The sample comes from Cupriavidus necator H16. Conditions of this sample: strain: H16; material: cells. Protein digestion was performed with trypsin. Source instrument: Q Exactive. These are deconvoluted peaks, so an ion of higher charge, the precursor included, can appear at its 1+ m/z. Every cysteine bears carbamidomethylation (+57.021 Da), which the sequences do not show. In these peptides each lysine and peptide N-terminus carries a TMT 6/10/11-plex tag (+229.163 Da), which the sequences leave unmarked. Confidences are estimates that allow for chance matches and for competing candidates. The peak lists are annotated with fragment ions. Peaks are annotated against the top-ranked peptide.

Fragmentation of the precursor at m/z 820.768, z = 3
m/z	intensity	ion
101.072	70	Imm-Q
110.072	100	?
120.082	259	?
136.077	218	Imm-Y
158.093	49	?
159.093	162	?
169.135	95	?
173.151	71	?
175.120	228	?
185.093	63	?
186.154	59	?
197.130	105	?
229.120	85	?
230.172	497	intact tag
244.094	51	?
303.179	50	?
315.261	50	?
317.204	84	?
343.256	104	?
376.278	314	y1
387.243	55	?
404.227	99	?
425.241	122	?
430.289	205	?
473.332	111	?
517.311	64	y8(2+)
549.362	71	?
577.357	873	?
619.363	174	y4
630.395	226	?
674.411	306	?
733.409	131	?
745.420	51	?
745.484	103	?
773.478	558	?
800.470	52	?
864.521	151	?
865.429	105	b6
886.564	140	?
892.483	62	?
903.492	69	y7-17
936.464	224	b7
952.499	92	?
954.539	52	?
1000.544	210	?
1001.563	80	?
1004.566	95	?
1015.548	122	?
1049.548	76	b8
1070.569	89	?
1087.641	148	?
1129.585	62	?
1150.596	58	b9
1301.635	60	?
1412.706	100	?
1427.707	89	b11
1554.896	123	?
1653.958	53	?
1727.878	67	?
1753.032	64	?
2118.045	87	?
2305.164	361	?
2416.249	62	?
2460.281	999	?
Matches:
1) TAQYDGAITNYLTSLGADK (fair, 65%)
Precursor neutral mass: 2459.282 Da